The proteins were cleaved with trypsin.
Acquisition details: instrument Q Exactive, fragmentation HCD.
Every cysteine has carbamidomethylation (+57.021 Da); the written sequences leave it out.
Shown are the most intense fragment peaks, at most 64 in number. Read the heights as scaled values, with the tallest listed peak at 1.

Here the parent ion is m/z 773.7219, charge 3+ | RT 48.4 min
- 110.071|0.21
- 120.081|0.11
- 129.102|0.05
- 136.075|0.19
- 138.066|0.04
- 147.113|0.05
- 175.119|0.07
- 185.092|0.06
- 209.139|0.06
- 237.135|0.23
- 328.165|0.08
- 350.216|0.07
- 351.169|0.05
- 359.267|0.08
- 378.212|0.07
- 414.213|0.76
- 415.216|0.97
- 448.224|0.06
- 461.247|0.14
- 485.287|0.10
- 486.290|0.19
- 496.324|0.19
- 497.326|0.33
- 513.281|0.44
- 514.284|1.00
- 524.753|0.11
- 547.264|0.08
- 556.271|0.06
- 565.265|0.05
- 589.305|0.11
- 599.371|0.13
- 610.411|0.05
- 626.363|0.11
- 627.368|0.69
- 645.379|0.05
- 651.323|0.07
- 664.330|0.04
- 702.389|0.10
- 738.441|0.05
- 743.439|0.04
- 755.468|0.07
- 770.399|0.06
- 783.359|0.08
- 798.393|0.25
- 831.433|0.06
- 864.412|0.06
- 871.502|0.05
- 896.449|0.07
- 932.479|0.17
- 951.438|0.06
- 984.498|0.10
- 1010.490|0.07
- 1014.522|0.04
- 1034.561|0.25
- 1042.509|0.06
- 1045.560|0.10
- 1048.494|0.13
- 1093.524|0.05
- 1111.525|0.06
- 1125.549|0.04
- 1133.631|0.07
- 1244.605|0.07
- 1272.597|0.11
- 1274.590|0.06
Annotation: 175.12 [y1], 461.25 [y5], 589.31 [y6], 702.39 [y7], 831.43 [y8], 932.48 [y9], 1045.56 [y10], 783.36 [b7], 896.45 [b8], 1010.49 [b9], 1111.53 [b10], 556.27 [b10 2+], 1274.59 [b11], 514.28 [y10-H2O 2+], 237.14 [b2-NH3], 448.22 [b4-H2O], 1093.52 [b10-H2O], 547.26 [b10-H2O 2+], 136.08 [imm. Y]
Candidate: RPPDSTELNTYLTELQGGATR
Confidence: 99%
Modified residues: none; Theoretical neutral mass: 2318.1503 Da; Error: -2.7 ppm; Share of listed intensity explained: 29%; Backbone bonds with an ion: 11 of 20